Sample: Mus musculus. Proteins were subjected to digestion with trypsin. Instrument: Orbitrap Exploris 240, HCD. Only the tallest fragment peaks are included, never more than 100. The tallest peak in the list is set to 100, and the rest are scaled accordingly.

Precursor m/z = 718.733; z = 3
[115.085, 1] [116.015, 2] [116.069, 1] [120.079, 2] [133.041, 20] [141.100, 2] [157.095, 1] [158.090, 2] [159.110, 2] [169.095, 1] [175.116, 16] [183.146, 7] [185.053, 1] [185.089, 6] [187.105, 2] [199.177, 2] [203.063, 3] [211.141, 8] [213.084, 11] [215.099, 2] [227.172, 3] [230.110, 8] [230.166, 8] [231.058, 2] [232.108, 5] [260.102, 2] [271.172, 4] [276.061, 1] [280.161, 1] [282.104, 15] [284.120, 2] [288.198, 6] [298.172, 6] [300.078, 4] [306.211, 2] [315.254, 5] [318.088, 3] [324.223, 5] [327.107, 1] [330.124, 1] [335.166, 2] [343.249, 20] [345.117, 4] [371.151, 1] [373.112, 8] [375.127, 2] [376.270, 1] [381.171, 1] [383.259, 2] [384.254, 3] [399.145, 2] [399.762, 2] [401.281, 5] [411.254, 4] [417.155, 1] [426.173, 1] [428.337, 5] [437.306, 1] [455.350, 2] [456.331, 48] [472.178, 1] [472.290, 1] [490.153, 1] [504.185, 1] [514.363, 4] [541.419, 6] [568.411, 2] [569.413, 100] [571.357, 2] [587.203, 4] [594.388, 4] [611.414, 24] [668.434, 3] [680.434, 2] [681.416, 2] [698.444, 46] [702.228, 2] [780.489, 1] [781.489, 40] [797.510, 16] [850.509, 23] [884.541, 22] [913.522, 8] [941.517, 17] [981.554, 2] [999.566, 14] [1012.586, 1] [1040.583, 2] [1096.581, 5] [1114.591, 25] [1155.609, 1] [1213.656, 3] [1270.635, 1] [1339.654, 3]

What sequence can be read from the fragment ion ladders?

For precursor m/z 718.733 and charge 3+: neutral mass 2153.177 Da.

Reading the y ions from the C-terminus, with water plus a proton (19.018) as the start:
y1 175.116: +156.098 = R
y2 288.198: +113.082 = L/I
y3 401.281: +113.083 = L/I
y4 514.363: +113.082 = L/I
y5 611.414: +97.051 = P
y6 698.444: +87.030 = S
y7 797.510: +99.066 = V
y8 884.541: +87.031 = S
y9 999.566: +115.025 = D
y10 1114.591: +115.025 = D
y11 1213.656: +99.065 = V
Gap from the last y ion to MH+: 940.53 = an unread stretch

b series | from N-terminus | start H+ (1.007):
b1 343.249: +342.242 = L/I with the terminal +229.16
b2 456.331: +113.082 = L/I
b3 569.413: +113.082 = L/I
b5 781.489: +212.076 = tentatively D + P, order unknown
b6 941.517: +160.028 = C(+57.02)
b7 1040.583: +99.066 = V
b8 1155.609: +115.026 = D
b9 1270.635: +115.026 = D

Partial sequence: [+229.1629]-LLL(212.076 Da)C[+57.0215]VDDSVSPLLLR. Any L could be I.

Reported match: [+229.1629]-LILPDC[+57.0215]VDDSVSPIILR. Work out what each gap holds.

- PD: calculated 212.080, observed 212.076
Whole peptide: calculated 2153.197 Da, measured 2153.177.

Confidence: high, 99%
Fragment ions: 175.116 y_1, 288.198 y_2, 401.281 y_3, 514.363 y_4, 611.414 y_5, 306.211 y_5 2+, 698.444 y_6, 797.510 y_7, 884.541 y_8, 999.566 y_9, 1114.591 y_10, 1213.656 y_11, 343.249 b_1, 456.331 b_2, 569.413 b_3, 781.489 b_5, 941.517 b_6, 1040.583 b_7, 1155.609 b_8, 1270.635 b_9, 158.090 y_1-NH3, 271.172 y_2-NH3, 384.254 y_3-NH3, 594.388 y_5-NH3, 680.434 y_6-H2O, 681.416 y_6-NH3, 780.489 y_7-NH3, 981.554 y_9-H2O, 1096.581 y_10-H2O, 1339.654 b_10-H2O, 315.254 a_1, 428.337 a_2, 541.419 a_3, 913.522 a_6, 1012.586 a_7, 157.095 internal SP-CO, 159.110 internal SV-CO, 169.095 internal SV-H2O, 183.146 internal LP-CO, 185.053 internal DS-H2O, 185.089 internal SP, 187.105 internal SV, 199.177 internal IL-CO, 203.063 internal DS, 211.141 internal LP, 213.084 internal PD, 215.099 internal VD, 227.172 internal IL, 231.058 internal DD, 232.108 internal C[+57.0215]V-CO, 260.102 internal C[+57.0215]V, 276.061 internal DC[+57.0215], 280.161 internal SPI-H2O, 298.172 internal SPI, 300.078 internal DDS-H2O, 318.088 internal DDS, 324.223 internal ILP, 330.124 internal VDD, 373.112 internal PDC[+57.0215], 375.127 internal DC[+57.0215]V, 411.254 internal SPII, 417.155 internal VDDS, 437.306 internal PIIL, 472.178 internal PDC[+57.0215]V, 490.153 internal DC[+57.0215]VD, 587.203 internal PDC[+57.0215]VD, 702.228 internal PDC[+57.0215]VDD, 133.041 imm C(cam), 230.166 whole tag